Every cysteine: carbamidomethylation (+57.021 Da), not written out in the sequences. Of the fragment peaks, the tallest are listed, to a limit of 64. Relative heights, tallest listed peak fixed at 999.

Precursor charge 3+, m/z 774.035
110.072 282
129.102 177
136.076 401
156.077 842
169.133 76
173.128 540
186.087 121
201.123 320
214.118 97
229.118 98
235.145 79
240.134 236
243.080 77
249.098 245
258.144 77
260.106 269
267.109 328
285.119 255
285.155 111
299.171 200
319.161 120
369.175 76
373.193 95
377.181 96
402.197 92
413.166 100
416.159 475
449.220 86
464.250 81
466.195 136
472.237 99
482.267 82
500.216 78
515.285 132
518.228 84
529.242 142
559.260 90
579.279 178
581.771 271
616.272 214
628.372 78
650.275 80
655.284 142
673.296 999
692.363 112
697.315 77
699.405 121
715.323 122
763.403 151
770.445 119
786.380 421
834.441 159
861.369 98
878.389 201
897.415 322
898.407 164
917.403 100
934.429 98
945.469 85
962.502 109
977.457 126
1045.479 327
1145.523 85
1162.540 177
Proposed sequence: VEKDENYVNAIMQLGSIMEH (prob. 99%)
Calculated monoisotopic mass: 2319.0875 Da; From protein: Dynein axonemal intermediate chain 2 (DNAI2, Q9GZS0); Residues: 100-119; Organism: Homo sapiens; Measured neutral mass: 2319.083 Da; Order not shown by the fragments: V1-E2, K3-D4, E5-N6, N9-A10, M12-Q13
Fragment ions:
ion	m/z
imm(H)	110.072
imm(Y)	136.076
y1+	156.077
internal-NA	186.087
a2+	201.123
internal-VN	214.118
b2+	229.118
internal-EK-H2O	240.134
internal-EK	258.144
internal-MQ	260.106
y2-H2O+	267.109
y2+	285.119
internal-VNA	285.155
internal-NAI	299.171
internal-IMQ	373.193
internal-NYV	377.181
y3+	416.159
b4+	472.237
y4+	529.242
b10++	581.771
y5+	616.272
y6-H2O+	655.284
y6+	673.296
b6-H2O+	697.315
b6+	715.323
y7+	786.380
b7-NH3+	861.369
b7+	878.389
y8-NH3+	897.415
b8+	977.457
y9+	1045.479
b10+	1162.540

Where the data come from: Species sampled: Homo sapiens. Fragmentation used: HCD.